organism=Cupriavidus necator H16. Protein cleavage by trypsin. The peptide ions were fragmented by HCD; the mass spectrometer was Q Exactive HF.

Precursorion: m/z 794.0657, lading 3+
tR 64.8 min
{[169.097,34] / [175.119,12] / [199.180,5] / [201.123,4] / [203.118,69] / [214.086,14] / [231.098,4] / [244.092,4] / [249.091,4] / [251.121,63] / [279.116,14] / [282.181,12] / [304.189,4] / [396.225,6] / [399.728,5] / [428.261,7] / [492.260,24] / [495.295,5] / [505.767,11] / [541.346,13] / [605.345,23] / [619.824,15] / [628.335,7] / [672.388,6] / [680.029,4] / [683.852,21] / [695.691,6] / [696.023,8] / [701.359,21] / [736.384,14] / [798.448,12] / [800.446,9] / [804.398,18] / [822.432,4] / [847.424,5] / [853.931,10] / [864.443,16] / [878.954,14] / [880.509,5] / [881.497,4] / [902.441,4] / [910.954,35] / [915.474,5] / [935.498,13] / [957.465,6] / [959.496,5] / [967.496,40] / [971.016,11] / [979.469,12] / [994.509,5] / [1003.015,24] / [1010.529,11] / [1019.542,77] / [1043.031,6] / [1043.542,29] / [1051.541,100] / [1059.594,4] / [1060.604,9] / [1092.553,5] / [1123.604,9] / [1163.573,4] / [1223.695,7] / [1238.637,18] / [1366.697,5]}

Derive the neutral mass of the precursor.
From (m/z − 1.00728) × 3 we get 2379.175 Da.

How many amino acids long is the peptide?
Residues: 20.

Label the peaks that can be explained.
169.097 → PA internal
175.119 → y(1)
201.123 → VT internal
244.092 → DQ internal
251.121 → a(2)
279.116 → b(2)
282.181 → PAL internal
396.225 → PALN internal
428.261 → y(4)-CH4SO
492.260 → y(4)
495.295 → PALNV internal
541.346 → y(5)-CH4SO
605.345 → y(5)
672.388 → y(6)-CH4SO
701.359 → b(12)^2+
736.384 → y(6)
800.446 → y(7)-CH4SO
804.398 → y(13)^2+
847.424 → y(7)-NH3
853.931 → y(14)^2+
864.443 → y(7)
878.954 → y(15)-CH4SO^2+
902.441 → y(15)-NH3^2+
910.954 → y(15)^2+
915.474 → y(8)-CH4SO
935.498 → y(16)-CH4SO^2+
967.496 → y(16)^2+
971.016 → y(17)-CH4SO^2+
979.469 → y(8)
994.509 → y(17)-NH3^2+
1003.015 → y(17)^2+
1019.542 → y(18)-CH4SO^2+
1043.031 → y(18)-NH3^2+
1051.541 → y(18)^2+
1092.553 → y(9)

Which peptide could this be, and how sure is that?
FMPALNVTREEIDQMIGM[Oxidation]LR
Probability: 0.99
Competing matches: none

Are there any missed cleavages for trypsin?
No cut occurred after R9, so the count is 1.

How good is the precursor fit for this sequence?
The error is +0.2 ppm relative to the theoretical m/z of 794.0656.

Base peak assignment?
For m/z 1051.541, the assignment is y(18)^2+: the last 18 residues (PALNVTREEIDQMIGMLR), charge 2+.

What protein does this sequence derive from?
Acetylornithine aminotransferase (argD, Q0K7C1), residues 369 to 388.